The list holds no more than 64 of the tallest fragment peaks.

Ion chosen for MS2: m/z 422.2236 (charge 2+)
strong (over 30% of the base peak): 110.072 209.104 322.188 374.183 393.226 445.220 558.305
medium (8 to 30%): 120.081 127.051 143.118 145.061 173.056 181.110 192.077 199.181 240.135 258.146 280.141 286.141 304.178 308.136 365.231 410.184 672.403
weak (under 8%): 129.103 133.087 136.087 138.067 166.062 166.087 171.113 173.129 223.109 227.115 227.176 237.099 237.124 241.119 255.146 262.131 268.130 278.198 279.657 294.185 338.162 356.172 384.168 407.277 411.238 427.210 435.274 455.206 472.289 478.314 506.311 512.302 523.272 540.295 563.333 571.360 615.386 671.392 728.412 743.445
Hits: {"DGLLAHAF": "very high"}
Molecular formula: C39H58N10O11
Precursor mass error: +4.7 ppm
Intensity explained: 78%
Neutral mass: 842.433 Da
Order not shown by the fragments: none
Annotation: imm(H) 110.072 | imm(F) 120.081 | int GL-CO 143.118 | a2 145.061 | y1 166.087 | int GL 171.113 | b2 173.056 | int AH-CO 181.110 | int LL-CO 199.181 | int AH 209.104 | int LL 227.176 | y2 237.124 | a3 258.146 | b3-H2O 268.130 | y5++ 279.657 | int AHA 280.141 | b3 286.141 | int LAH 322.188 | y3-H2O 356.172 | y3 374.183 | int LAHA 393.226 | y4-H2O 427.210 | int LLAH 435.274 | y4 445.220 | y5 558.305 | y6 671.392 | y7 728.412

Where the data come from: Species: Homo sapiens. Method used for fragmentation: HCD.